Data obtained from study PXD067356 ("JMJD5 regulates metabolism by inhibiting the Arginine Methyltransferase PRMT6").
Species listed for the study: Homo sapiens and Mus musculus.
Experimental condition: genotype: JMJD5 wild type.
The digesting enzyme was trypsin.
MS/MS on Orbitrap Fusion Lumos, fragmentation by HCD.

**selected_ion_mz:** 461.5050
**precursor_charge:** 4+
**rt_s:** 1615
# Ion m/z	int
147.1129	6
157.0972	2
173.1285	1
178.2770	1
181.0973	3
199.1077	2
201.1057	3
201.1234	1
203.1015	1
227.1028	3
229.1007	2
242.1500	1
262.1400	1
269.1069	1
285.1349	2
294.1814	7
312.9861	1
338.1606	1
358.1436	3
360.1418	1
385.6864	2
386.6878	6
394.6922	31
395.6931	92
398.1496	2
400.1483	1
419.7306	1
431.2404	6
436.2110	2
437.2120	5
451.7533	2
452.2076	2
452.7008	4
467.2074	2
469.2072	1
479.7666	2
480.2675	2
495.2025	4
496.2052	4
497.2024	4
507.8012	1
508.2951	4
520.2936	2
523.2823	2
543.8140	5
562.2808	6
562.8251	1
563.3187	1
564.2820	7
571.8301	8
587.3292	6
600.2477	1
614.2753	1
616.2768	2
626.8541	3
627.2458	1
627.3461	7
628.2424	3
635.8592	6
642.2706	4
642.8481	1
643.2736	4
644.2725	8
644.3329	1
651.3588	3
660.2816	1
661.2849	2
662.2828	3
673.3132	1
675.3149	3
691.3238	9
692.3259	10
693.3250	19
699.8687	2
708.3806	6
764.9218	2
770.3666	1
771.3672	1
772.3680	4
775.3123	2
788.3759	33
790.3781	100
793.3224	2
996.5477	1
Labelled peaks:
147.1129  y1 +K
451.7533  y7^2
508.2951  y8^2 +L
543.8140  y9^2 +A
587.3292  y10^2 +S
651.3588  y11^2 +Q
708.3806  y12^2 +N
764.9218  y13^2 +L
157.0972  b2 +GV
642.8481  y11-NH3^2
699.8687  y12-NH3^2
Putative peptide: GVASLNQSALSRPMQRK (high)
Mods: none
Calculated monoisotopic mass: 1841.9894 Da
Precursor error: +0.8 ppm
Matched intensity: 7%
Observed mass: 1841.991 Da
Further peaks fit a co-eluting peptide: MPEMHFK, charge 2, m/z 460.21; its peaks: b2 229.1007, y2 294.1814, b3 358.1436, y3 431.2404, y4 562.2808, y5 691.3238, y6 788.3759